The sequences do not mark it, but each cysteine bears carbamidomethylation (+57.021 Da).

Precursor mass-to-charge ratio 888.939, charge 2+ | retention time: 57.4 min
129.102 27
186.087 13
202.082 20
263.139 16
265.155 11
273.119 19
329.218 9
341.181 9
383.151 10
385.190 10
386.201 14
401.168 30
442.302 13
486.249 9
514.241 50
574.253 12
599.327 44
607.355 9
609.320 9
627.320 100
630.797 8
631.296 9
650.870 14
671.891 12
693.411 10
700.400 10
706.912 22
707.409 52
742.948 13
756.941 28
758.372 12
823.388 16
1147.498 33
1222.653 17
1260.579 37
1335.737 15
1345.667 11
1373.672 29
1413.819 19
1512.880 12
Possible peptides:
- GSGMNMGRINEILSNAL | fairly high
Formula: C72H125N23O25S2
Monoisotopic mass: 1775.8658 Da
Matched intensity: 25%
Cleavages seen: 5 of 16
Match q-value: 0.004
Protein: Heterogeneous nuclear ribonucleoprotein M (HNRNPM, P52272)
Position in protein: 364-380
Protein's organism: Homo sapiens
Neutral mass: 1775.863 Da
Interpreted peaks:
129.102 27 ?
186.087 13 ?
202.082 20 b3+
263.139 16 ?
265.155 11 ?
273.119 19 int SNA
329.218 9 ?
341.181 9 ?
383.151 10 ?
385.190 10 ?
386.201 14 y4-H2O+
401.168 30 ?
442.302 13 ?
486.249 9 ?
514.241 50 ?
574.253 12 b11++
599.327 44 ?
607.355 9 ?
609.320 9 ?
627.320 100 ?
630.797 8 b12++
631.296 9 b12++ iso1
650.870 14 ?
671.891 12 ?
693.411 10 ?
700.400 10 ?
706.912 22 ?
707.409 52 ?
742.948 13 ?
756.941 28 ?
758.372 12 ?
823.388 16 b16++
1147.498 33 b11+
1222.653 17 ?
1260.579 37 b12+
1335.737 15 ?
1345.667 11 a13+
1373.672 29 b13+
1413.819 19 ?
1512.880 12 ?

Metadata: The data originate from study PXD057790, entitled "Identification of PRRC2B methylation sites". Sample from Homo sapiens. Conditions of this sample: strain: HEK 293T; extract: chymotrypsin digest. The proteins had been digested by chymotrypsin. Mass spectrometer Q Exactive, fragmentation HCD.